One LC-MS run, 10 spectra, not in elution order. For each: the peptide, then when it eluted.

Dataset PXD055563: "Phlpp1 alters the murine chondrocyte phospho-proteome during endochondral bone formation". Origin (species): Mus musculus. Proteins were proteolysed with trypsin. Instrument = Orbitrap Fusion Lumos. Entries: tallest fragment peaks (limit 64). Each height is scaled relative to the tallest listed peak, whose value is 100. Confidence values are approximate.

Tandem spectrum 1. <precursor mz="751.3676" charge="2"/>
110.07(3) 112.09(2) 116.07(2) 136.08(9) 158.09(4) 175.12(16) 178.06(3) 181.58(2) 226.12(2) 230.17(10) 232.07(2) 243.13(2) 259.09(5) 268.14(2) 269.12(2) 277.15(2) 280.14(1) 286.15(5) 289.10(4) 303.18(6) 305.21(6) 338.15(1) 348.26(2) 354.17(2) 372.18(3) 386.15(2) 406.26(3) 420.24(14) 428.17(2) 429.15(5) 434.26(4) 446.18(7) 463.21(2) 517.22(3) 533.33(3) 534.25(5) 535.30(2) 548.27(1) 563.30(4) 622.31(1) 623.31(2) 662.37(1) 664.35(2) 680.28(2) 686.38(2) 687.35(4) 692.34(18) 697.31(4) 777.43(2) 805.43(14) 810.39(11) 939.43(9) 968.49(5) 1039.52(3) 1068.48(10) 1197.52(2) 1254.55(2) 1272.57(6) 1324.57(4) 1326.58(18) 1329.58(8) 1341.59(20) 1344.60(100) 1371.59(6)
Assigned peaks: 175.12 is y(1), 303.18 is y(2), 463.21 is y(3), 534.25 is y(4), 697.31 is y(5), 810.39 is y(6), 939.43 is y(7), 1068.48 is y(8), 434.26 is b(1), 563.30 is b(2), 692.34 is b(3), 805.43 is b(4), 968.49 is b(5), 1039.52 is b(6), 158.09 is y(1)-NH3, 286.15 is y(2)-NH3, 446.18 is y(3)-NH3, 517.22 is y(4)-NH3, 680.28 is y(5)-NH3, 406.26 is a(1), 535.30 is a(2), 664.35 is a(3), 777.43 is a(4), 354.17 is internal-EEL-H2O, 372.18 is internal-EEL, 112.09 is imm. R-NH3, 136.08 is imm. Y, 305.21 is intact tag
ID: [TMTpro]-EEELYAC[Carbamidomethyl]QR - 99%
RT (min): 48.9

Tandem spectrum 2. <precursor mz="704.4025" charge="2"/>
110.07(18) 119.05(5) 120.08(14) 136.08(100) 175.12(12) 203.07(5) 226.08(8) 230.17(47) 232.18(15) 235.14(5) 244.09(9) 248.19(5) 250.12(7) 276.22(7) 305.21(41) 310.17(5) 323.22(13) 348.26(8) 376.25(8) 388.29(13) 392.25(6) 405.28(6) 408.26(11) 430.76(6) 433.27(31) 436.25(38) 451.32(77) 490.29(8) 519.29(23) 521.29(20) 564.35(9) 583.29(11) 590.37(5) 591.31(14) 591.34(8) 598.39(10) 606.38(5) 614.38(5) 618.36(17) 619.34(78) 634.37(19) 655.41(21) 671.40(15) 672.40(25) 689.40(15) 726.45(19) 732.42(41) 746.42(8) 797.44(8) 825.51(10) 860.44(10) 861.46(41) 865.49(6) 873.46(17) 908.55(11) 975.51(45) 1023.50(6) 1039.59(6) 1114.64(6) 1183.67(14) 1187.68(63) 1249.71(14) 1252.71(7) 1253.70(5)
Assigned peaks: 451.32 is y(1), 598.39 is y(2), 655.41 is y(3), 726.45 is y(4), 825.51 is y(5), 436.25 is b(1), 583.29 is b(2), 908.55 is y(6)-CH4SO, 519.29 is b(2)-CH4SO, 618.36 is b(3)-CH4SO, 689.40 is b(4)-CH4SO, 746.42 is b(5)-CH4SO, 408.26 is a(1), 672.40 is p-CH4SO++, 120.08 is imm. F, 305.21 is intact tag
ID: [TMTpro]-MM[Oxidation]VAGFK[TMTpro] - 98%
Further peaks fit a co-eluting peptide: [TMTpro]-QGELENYVSDGYK[TMTpro] [z=3] - 490.29 is b(2), 614.38 is y(2), 619.34 is b(3), 671.40 is y(3), 732.42 is b(4), 861.46 is b(5), 873.46 is y(5), 975.51 is b(6)
RT (min): 77.5

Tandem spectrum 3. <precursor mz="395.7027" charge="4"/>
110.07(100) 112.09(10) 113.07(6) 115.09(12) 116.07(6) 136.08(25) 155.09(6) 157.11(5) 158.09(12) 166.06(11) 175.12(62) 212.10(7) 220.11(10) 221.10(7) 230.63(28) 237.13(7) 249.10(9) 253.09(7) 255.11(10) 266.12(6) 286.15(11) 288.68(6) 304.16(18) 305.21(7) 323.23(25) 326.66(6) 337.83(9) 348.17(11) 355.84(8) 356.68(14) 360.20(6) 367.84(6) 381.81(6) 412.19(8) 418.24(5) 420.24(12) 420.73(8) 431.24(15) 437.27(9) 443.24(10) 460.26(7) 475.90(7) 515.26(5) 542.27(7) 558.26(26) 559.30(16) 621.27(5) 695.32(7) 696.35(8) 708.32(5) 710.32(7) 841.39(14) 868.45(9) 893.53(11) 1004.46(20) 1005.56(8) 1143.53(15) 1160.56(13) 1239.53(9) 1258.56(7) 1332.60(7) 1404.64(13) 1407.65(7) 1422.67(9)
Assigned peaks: 175.12 is y(1), 304.16 is y(2), 460.26 is y(3), 230.63 is y(3)++, 356.68 is y(5)++, 841.39 is y(6), 1004.46 is y(7), 1160.56 is y(8), 420.24 is b(1), 288.68 is b(2)++, 868.45 is b(4), 157.11 is y(1)-H2O, 158.09 is y(1)-NH3, 286.15 is y(2)-H2O, 443.24 is y(3)-NH3, 558.26 is y(4)-NH3, 695.32 is y(5)-NH3, 348.17 is y(5)-NH3++, 412.19 is y(6)-H2O++, 1143.53 is y(8)-NH3, 253.09 is internal-HD, 110.07 is imm. H, 112.09 is imm. R-NH3, 136.08 is imm. Y, 305.21 is intact tag
ID: [TMTpro]-DRYEHDRER - 99%
RT (min): 11.8

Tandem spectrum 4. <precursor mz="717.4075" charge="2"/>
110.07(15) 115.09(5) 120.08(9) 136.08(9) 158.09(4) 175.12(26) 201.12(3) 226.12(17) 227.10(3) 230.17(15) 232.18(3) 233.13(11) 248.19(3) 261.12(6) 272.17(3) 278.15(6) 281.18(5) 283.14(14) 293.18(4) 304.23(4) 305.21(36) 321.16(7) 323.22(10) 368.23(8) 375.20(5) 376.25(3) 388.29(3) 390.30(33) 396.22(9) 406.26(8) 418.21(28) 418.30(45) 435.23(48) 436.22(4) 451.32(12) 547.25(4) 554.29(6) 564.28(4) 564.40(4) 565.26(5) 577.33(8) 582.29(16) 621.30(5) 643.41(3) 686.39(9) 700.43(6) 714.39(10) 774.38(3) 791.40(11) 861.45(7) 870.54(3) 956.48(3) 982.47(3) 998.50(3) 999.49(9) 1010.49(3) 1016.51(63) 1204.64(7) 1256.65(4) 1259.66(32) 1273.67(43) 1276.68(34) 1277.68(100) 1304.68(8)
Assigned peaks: 175.12 is y(1), 435.23 is y(3), 564.28 is y(4), 621.30 is y(5), 791.40 is y(7), 1016.51 is y(9), 418.30 is b(1), 643.41 is b(3), 700.43 is b(4), 870.54 is b(6), 158.09 is y(1)-NH3, 321.16 is y(2)-NH3, 418.21 is y(3)-NH3, 547.25 is y(4)-NH3, 774.38 is y(7)-NH3, 998.50 is y(9)-H2O, 999.49 is y(9)-NH3, 390.30 is a(1), 283.14 is internal-PQG, 396.22 is internal-PQGL, 582.29 is internal-PQGLGE, 136.08 is imm. Y, 305.21 is intact tag
ID: [TMTpro]-LPQGLGEPYR - 99%
RT (min): 76.3

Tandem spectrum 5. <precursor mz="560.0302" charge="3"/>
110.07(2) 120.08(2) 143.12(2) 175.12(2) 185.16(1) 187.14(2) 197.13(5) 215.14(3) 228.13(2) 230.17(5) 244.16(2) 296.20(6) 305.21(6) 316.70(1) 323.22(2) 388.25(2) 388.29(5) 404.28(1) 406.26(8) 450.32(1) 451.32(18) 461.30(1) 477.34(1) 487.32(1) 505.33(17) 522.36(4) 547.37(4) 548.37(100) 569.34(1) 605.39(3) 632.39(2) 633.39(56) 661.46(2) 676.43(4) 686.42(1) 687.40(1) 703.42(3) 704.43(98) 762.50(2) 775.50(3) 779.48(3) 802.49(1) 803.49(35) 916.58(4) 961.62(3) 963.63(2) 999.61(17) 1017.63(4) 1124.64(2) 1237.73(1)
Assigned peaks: 451.32 is y(1), 548.37 is y(2), 661.46 is y(3), 762.50 is y(4), 406.26 is b(1), 505.33 is b(2), 633.39 is b(3), 704.43 is b(4), 803.49 is b(5), 916.58 is b(6), 1017.63 is b(7), 487.32 is b(2)-H2O, 686.42 is b(4)-H2O, 687.40 is b(4)-NH3, 999.61 is b(7)-H2O, 477.34 is a(2), 605.39 is a(3), 676.43 is a(4), 775.50 is a(5), 187.14 is internal-LT-CO, 197.13 is internal-LT-H2O, 215.14 is internal-LT, 228.13 is internal-VQ, 305.21 is intact tag
ID: [TMTpro]-TVQAVLTIPK[TMTpro] - 99%
RT (min): 94.8

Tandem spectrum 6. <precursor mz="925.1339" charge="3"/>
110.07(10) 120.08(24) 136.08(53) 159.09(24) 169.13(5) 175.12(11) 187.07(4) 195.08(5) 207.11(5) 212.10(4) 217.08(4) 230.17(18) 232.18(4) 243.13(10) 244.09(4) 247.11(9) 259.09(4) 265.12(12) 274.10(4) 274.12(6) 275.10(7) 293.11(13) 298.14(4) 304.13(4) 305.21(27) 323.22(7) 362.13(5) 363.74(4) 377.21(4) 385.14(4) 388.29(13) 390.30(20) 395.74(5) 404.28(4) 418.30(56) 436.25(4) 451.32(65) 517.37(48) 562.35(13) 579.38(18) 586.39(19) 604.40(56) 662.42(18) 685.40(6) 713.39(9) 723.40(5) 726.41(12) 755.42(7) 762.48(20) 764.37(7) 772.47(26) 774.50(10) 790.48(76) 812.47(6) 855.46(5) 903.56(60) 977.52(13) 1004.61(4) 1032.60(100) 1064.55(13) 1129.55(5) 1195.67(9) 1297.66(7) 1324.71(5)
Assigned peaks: 451.32 is y(1), 579.38 is y(2), 726.41 is y(3), 855.46 is y(4), 418.30 is b(1), 517.37 is b(2), 604.40 is b(3), 790.48 is b(4), 903.56 is b(5), 1032.60 is b(6), 1195.67 is b(7), 1324.71 is b(8), 562.35 is y(2)-NH3, 662.42 is y(3)-CH4SO, 977.52 is y(6)-CH4SO, 1064.55 is y(7)-CH4SO, 586.39 is b(3)-H2O, 772.47 is b(4)-H2O, 390.30 is a(1), 762.48 is a(4), 1004.61 is a(6), 187.07 is internal-GE, 217.08 is internal-ES, 243.13 is internal-LE, 259.09 is internal-EE, 265.12 is internal-EY-CO, 274.10 is internal-SGE, 274.12 is internal-SW, 275.10 is internal-EY-H2O, 293.11 is internal-EY, 120.08 is imm. F, 136.08 is imm. Y, 159.09 is imm. W, 305.21 is intact tag
ID: [TMTpro]-IVSWLEYESSFSGEEM[Oxidation]QK[TMTpro] - 99%
RT (min): 117.1

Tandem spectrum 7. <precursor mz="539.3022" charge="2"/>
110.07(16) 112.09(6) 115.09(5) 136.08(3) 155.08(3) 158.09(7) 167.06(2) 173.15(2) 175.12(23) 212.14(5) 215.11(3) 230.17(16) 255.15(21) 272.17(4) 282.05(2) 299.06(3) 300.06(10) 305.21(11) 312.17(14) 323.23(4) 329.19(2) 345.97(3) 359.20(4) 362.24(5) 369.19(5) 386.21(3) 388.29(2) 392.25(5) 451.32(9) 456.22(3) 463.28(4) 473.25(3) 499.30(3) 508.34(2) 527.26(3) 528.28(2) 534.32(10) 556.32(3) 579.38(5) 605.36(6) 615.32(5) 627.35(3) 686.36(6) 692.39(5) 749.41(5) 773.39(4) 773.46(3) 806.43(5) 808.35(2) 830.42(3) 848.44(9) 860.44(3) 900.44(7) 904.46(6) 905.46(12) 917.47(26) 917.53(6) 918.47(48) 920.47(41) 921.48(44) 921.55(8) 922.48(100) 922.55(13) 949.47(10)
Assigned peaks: 175.12 is y(1), 272.17 is y(2), 329.19 is y(3), 386.21 is y(4), 473.25 is y(5), 615.32 is y(7), 686.36 is y(8), 392.25 is b(1), 463.28 is b(2), 534.32 is b(3), 605.36 is b(4), 692.39 is b(5), 749.41 is b(6), 806.43 is b(7), 158.09 is y(1)-NH3, 255.15 is y(2)-NH3, 312.17 is y(3)-NH3, 369.19 is y(4)-NH3, 456.22 is y(5)-NH3, 527.26 is y(6)-NH3, 112.09 is imm. R-NH3, 305.21 is intact tag
ID: [TMTpro]-SAAASGGPR - 99%
RT (min): 20.8

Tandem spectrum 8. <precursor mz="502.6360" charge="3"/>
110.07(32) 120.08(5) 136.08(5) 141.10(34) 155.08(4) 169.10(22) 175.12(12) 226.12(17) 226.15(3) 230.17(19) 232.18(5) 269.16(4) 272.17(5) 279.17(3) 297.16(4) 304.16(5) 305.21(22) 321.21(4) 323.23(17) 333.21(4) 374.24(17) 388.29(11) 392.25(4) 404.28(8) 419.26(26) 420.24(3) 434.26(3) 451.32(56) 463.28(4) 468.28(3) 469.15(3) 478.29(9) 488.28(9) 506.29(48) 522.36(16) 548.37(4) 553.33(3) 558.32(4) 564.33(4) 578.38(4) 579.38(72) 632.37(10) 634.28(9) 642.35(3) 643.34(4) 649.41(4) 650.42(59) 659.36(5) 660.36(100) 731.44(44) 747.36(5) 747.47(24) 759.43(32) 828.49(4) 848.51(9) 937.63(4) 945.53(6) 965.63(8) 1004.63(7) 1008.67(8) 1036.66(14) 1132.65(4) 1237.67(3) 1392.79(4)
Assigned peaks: 451.32 is y(1), 522.36 is y(2), 579.38 is y(3), 650.42 is y(4), 747.47 is y(5), 374.24 is y(5)++, 419.26 is b(1), 506.29 is b(2), 660.36 is b(4), 759.43 is b(5), 488.28 is b(2)-H2O, 642.35 is b(4)-H2O, 643.34 is b(4)-NH3, 478.29 is a(2), 632.37 is a(4), 731.44 is a(5), 141.10 is internal-PA-CO, 155.08 is internal-PG, 169.10 is internal-PA, 226.12 is internal-PAG, 297.16 is internal-PAGA, 305.21 is intact tag
ID: [TMTpro]-NSPGVPAGAK[TMTpro] - 99%
RT (min): 47.8

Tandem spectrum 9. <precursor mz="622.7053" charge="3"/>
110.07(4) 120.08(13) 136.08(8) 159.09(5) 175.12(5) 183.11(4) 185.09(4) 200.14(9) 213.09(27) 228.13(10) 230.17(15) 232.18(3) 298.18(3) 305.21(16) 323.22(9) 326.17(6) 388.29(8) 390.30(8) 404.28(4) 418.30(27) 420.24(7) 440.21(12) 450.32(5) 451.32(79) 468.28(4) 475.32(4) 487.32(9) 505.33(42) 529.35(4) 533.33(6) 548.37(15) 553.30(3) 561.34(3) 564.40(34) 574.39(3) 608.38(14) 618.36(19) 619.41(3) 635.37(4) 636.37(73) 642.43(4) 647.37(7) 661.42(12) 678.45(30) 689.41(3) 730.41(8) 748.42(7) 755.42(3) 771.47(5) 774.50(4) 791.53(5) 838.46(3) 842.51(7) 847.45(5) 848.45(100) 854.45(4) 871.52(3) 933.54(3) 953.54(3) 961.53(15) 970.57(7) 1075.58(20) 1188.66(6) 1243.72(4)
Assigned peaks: 451.32 is y(1), 564.40 is y(2), 678.45 is y(3), 791.53 is y(4), 418.30 is b(1), 505.33 is b(2), 636.37 is b(3), 848.45 is b(5), 961.53 is b(6), 1075.58 is b(7), 1188.66 is b(8), 661.42 is y(3)-NH3, 774.50 is y(4)-NH3, 487.32 is b(2)-H2O, 618.36 is b(3)-H2O, 390.30 is a(1), 608.38 is a(3), 933.54 is a(6), 185.09 is internal-PD-CO, 200.14 is internal-LN-CO, 213.09 is internal-PD, 228.13 is internal-LN, 326.17 is internal-PDL, 440.21 is internal-PDLN, 553.30 is internal-PDLNL, 305.21 is intact tag
ID: [TMTpro]-ISMPDLNLNLK[TMTpro] - 99%
Further peaks fit a co-eluting peptide: [TMTpro]-DINTFQAEILQLR [z=3] - 175.12 is y(1), 529.35 is y(4), 533.33 is b(2), 642.43 is y(5), 647.37 is b(3), 748.42 is b(4), 771.47 is y(6), 842.51 is y(7), 970.57 is y(8)
RT (min): 110.6

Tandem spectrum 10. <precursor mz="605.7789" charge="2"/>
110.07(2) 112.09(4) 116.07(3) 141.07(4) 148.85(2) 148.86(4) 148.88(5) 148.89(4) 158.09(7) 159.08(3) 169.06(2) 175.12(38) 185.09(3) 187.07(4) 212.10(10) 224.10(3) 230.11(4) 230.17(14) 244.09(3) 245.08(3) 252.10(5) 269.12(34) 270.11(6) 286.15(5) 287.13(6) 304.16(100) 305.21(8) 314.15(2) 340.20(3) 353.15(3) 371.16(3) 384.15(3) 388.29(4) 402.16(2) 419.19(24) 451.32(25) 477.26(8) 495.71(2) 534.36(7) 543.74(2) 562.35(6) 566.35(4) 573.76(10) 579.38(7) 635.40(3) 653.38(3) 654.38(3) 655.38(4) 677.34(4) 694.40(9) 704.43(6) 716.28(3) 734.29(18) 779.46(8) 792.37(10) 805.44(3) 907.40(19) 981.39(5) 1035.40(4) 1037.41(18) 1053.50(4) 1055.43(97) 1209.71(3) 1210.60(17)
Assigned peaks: 175.12 is y(1), 304.16 is y(2), 419.19 is y(3), 734.29 is y(6), 477.26 is b(2), 677.34 is b(4), 792.37 is b(5), 907.40 is b(6), 158.09 is y(1)-NH3, 286.15 is y(2)-H2O, 287.13 is y(2)-NH3, 402.16 is y(3)-NH3, 716.28 is y(6)-H2O, 112.09 is imm. R-NH3, 305.21 is intact tag
ID: [TMTpro]-GDEADDER - 99%
RT (min): 18.8